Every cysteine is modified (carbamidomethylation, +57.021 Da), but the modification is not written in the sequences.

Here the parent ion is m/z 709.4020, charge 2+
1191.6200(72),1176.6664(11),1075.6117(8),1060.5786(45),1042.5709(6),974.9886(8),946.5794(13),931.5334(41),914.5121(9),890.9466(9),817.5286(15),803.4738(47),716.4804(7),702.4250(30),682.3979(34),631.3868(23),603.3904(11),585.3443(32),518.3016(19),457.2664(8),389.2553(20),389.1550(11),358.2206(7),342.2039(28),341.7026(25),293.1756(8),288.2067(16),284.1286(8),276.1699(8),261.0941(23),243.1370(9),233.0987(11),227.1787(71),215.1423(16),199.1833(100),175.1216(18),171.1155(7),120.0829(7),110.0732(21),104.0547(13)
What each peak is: 175.12 y1+ | 276.17 y2+ | 389.26 y3+ | 518.30 y4+ | 631.39 y5+ | 702.43 y6+ | 803.47 y7+ | 931.53 y8+ | 1060.58 y9+ | 1191.62 y10+ | 227.18 b2+ | 358.22 b3+ | 914.51 y8-NH3+ | 457.27 y8-H2O++ | 1042.57 y9-H2O+ | 199.18 a2+ | 215.14 internal LT | 233.10 internal ME-CO | 261.09 internal ME | 389.16 internal MEQ | 104.05 immonium M
Candidates, best first:
1. LIMEQTALELTR (prob. 99%)
Mods: none
Chemical formula: C61H108N16O20S
Calculated monoisotopic mass: 1416.7647 Da
Precursor mass error: +17.5 ppm
Bond coverage: 10 of 11
Protein: Adapter protein MecA (mecA, A0A2R7ZZA9)
Location: 207-218
Protein's organism: Carnobacterium divergens
Order not fixed by the main ion series: none
Looks chimeric with: ELTEETLTLTIR (2+, m/z 709.90): 243.14 b2+ | 288.21 y2+ | 603.39 y5+ | 716.48 y6+ | 817.53 y7+ | 1075.61 y9+ | 1176.67 y10+

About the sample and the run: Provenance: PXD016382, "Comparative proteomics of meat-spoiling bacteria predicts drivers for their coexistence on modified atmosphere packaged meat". Cleavage enzyme: trypsin. Setup: Q Exactive HF-X, HCD.